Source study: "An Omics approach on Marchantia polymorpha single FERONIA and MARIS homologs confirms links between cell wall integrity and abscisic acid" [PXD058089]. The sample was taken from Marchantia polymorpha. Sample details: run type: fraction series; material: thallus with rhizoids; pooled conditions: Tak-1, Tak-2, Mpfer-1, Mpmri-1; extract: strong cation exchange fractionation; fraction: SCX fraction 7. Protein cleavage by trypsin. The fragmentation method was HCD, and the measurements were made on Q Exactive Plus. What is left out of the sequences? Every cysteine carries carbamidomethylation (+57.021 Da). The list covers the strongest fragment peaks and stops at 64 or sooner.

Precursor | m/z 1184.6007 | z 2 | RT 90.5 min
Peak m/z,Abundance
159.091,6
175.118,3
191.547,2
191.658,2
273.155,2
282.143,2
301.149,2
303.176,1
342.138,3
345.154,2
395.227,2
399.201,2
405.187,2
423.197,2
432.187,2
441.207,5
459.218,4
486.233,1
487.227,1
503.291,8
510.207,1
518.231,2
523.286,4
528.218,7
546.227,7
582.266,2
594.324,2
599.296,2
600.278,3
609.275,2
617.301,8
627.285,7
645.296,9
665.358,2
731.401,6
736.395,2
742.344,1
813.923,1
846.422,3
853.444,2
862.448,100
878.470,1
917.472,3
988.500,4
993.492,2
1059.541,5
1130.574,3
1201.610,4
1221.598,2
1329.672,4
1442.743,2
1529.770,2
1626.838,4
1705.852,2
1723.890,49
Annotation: 175.118 y1 +R; 303.176 y2 +Q; 503.291 y4 +SL; 731.401 y6 +LD; 846.422 y7 +D; 917.472 y8 +A; 988.500 y9 +A; 1059.541 y10 +A; 1130.574 y11 +A; 1201.610 y12 +A; 1329.672 y13 +Q; 1442.743 y14 +L; 1626.838 y16 +PS; 813.923 y16^2+; 1723.890 y17 +P; 862.448 y17^2+; 345.154 b3 +SAW; 432.187 b4 +S; 546.227 b6 +GG; 645.296 b7 +V; 742.344 b8 +P; 853.444 y17-H2O^2+; 528.218 b6-H2O; 627.285 b7-H2O; 518.231 a6; 617.301 a7; 282.143 int. PPS; 301.149 int. SGGV; 395.227 int. PPSL; 523.286 int. PPSLQ; 594.324 int. PPSLQA; 159.091 immonium W
Rank 1: SAWSGGVPPSLQAAAAADLDSLQR
How sure: 99%
Modifications: none; Formula: C102H162N30O35; Mass error: +2.1 ppm; Share of listed intensity explained: 85%; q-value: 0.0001; Precursor neutral mass: 2367.187 Da; Order not shown by the fragments: S1-W3, P9-S10, L19-D20, S21-L22